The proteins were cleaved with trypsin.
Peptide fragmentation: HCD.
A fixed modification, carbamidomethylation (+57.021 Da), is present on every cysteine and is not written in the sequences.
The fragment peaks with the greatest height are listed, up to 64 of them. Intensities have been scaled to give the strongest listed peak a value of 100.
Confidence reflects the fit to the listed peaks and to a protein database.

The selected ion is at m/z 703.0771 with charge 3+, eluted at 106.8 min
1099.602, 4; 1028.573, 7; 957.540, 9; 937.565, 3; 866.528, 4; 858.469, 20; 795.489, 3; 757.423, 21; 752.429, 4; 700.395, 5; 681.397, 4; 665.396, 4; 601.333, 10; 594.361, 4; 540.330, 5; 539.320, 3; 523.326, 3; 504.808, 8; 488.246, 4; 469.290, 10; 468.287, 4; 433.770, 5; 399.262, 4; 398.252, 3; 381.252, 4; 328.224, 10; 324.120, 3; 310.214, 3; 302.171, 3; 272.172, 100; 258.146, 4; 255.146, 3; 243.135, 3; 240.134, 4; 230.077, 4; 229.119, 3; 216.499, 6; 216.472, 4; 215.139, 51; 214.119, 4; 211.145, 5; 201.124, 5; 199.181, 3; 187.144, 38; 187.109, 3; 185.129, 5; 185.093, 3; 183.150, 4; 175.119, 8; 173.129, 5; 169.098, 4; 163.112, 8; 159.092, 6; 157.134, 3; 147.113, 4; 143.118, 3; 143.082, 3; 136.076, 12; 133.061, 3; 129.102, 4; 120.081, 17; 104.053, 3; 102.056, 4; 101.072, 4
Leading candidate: TLLASPLVAAAAAVTGVITDPR (prob. 99%)
Molecular formula: C94H163N25O29 | Bond coverage: 16 of 21 | Neutral mass: 2106.209 Da | Stretches of unproven order: T1-L2, S5-V8, T19-D20
Ions assigned: y2 272.172, b2 215.139, a2 187.144, y7 757.423, y8 858.469, b3 328.224, y5 601.333, y9 957.540, y1 175.119, y10 1028.573, int(VT-CO) 173.129, int(LA) 185.129, y6 700.395, int(VT) 201.124, int(PL) 211.145, b9 866.528, int(VTG-H2O) 240.134, b4 399.262, int(VTG) 258.146, int(PL-CO) 183.150, y4 488.246, b5-H2O 468.287, y11 1099.602, b4-H2O 381.252, int(AAA) 214.119, b8 795.489, b10 937.565, y2-NH3 255.146, int(AA) 143.082, b3-H2O 310.214, int(PLVAAA) 523.326, int(SP) 185.093, int(LA-CO) 157.134